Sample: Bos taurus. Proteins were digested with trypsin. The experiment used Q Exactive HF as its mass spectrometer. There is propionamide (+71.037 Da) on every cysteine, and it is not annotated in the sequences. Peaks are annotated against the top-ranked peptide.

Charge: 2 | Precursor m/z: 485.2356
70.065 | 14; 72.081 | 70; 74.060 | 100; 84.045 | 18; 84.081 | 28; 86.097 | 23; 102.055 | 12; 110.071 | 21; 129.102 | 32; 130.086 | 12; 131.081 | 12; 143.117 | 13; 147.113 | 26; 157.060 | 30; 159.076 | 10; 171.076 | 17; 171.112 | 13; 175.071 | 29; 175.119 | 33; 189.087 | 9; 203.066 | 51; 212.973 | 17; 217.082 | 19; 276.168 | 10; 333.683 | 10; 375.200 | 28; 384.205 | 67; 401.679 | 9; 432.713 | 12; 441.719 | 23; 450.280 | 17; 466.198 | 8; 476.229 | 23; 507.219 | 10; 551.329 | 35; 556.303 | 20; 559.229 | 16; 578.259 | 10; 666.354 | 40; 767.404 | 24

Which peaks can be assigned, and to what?
y1 175.119, y3 450.280, y4 551.329, y4^2 276.168, y5 666.354, y5^2 333.683, y6 767.404, y6^2 384.205, y7^2 441.719, b2 203.066, y6-18^2 375.200, y7-18^2 432.713, a2 175.071, precursor-18^2 476.229, internal DT-28 189.087, internal DT 217.082, imm T 74.060, imm K-17 84.081

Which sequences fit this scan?
SDTDTFKR
Certainty: 0.99

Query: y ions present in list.
y1, y3, y4, y5, y6 and y7.

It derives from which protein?
Carnitine O-palmitoyltransferase 2, mitochondrial (CPT2, Q2KJB7), residues 183 to 190.

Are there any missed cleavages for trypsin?
Total missed: 1 (after K7).

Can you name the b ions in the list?
b2.